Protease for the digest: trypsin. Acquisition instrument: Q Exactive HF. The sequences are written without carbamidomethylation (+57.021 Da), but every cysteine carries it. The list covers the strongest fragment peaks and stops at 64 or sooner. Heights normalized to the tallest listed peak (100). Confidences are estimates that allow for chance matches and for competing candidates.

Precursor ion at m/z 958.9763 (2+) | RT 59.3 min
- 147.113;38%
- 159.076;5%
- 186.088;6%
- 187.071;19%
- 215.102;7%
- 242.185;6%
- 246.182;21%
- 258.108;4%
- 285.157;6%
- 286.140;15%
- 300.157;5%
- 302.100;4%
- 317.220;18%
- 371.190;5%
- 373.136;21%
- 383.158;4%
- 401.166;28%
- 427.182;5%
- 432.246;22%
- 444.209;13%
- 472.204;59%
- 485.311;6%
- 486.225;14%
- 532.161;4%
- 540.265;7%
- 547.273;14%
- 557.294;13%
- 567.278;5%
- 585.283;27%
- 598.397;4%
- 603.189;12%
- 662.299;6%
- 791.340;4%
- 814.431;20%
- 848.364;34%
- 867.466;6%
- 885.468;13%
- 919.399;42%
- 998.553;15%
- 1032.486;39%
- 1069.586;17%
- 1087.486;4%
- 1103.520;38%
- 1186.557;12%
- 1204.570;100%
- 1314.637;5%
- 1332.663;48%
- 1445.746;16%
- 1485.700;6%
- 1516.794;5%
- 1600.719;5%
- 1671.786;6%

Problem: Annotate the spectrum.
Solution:
m/z 147.11: y1
m/z 159.08: a2
m/z 187.07: b2
m/z 215.10: internal-DV
m/z 242.19: internal-LK
m/z 246.18: y2
m/z 258.11: internal-AGE
m/z 286.14: b3
m/z 300.16: internal-DAL
m/z 302.10: internal-GED
m/z 317.22: y3
m/z 371.19: internal-LAGE
m/z 373.14: internal-AGED
m/z 383.16: b4-H2O
m/z 401.17: b4
m/z 432.25: y4
m/z 444.21: a5
m/z 472.20: b5
m/z 547.27: y5
m/z 557.29: a6
m/z 567.28: b6-H2O
m/z 585.28: b6
m/z 662.30: y6
m/z 791.34: y7
m/z 814.43: b8
m/z 848.36: y8
m/z 867.47: b9-H2O
m/z 885.47: b9
m/z 919.40: y9
m/z 998.55: b10
m/z 1032.49: y10
m/z 1069.59: b11
m/z 1103.52: y11
m/z 1186.56: y12-H2O
m/z 1204.57: y12
m/z 1332.66: y13
m/z 1445.75: y14
m/z 1485.70: b15
m/z 1516.79: y15
m/z 1600.72: b16
m/z 1671.79: b17

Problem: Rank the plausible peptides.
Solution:
#1 ADVDALKTALAGEDDDAVK (high, 99%)

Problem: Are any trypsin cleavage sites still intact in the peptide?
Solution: 1, located after K7.

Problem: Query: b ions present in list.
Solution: b2, b3, b4, b5, b6, b8, b9, b10, b11, b15, b16 and b17.

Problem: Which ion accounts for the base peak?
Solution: Identity of m/z 1204.570: y12 - the last 12 residues (TALAGEDDDAVK), charge 1+.

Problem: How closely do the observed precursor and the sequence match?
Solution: With a calculated m/z of 958.9760, the error comes to +0.3 ppm.